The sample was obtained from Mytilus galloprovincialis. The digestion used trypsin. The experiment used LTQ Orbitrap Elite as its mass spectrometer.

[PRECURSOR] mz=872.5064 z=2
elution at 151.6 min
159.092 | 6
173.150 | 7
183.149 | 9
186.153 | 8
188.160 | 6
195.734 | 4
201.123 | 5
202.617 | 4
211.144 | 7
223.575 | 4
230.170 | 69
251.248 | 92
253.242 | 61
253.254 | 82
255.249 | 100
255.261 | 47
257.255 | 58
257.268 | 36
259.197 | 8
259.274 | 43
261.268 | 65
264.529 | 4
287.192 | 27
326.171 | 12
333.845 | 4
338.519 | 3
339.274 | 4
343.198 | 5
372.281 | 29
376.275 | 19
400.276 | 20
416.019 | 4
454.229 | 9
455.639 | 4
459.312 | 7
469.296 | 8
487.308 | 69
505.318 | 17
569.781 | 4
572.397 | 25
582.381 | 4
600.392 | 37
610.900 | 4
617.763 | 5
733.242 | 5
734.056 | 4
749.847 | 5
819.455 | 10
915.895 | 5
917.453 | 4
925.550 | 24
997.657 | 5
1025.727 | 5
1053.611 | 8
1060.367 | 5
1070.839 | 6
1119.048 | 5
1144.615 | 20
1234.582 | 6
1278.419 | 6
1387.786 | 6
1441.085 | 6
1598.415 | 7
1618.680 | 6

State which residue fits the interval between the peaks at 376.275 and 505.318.
The gap equals 129.043 and corresponds to glutamate (E), which has a residue mass of 129.043.

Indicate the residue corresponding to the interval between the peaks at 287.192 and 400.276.
Peak-to-peak difference 113.084; matches leucine or isoleucine (L/I), residue mass 113.084.

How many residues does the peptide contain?
11 residues.

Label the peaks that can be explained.
487.308	b3
230.170	intact tag
600.392	b4
372.281	a2
287.192	b1
572.397	a4
925.550	b7
400.276	b2
1144.615	y7
376.275	y1
505.318	y2
326.171	int(PLD)
819.455	y4
454.229	int(PLDQ)
1053.611	b8
469.296	b3-H2O
259.197	a1
459.312	a3
159.092	imm(W)
582.381	b4-H2O
917.453	y5-NH3

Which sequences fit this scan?
(+229.16)-GISLPLDQWEK(+229.16) [very strong, 99%]

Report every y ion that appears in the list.
y1, y2, y4 and y7.

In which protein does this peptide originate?
Transcriptional coactivator p15 (PC4) C-terminal domain-containing protein (MGAL_10B093231, A0A8B6C4L7), residues 105 to 115.

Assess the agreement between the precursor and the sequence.
The error is +0.6 ppm relative to the theoretical m/z of 872.5059.

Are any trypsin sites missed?
It has none.